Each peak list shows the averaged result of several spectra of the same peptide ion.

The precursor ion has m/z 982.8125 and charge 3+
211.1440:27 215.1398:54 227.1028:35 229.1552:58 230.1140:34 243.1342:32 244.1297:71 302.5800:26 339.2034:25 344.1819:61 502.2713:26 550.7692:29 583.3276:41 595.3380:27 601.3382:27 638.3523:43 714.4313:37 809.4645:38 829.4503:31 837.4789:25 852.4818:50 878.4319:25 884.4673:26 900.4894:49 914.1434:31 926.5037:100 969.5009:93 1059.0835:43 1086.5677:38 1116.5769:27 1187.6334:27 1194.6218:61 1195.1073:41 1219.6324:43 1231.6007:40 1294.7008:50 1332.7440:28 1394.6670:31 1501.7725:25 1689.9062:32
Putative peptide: DDAGSLGGYLN[Deamidated]LTHTSSGLWADIVAQGAR - 0.90
Elemental formula: C127H196N36O45
Calculated mass: 2945.4155 Da
Fragment ions:
502.27 y5
601.34 y6
714.43 y7
829.45 y8
900.49 y9
1086.57 y10
1194.62 y23++
1195.11 y23++ isotope

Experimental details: In terms of species, the sample is from Escherichia coli. Fragmentation type: HCD.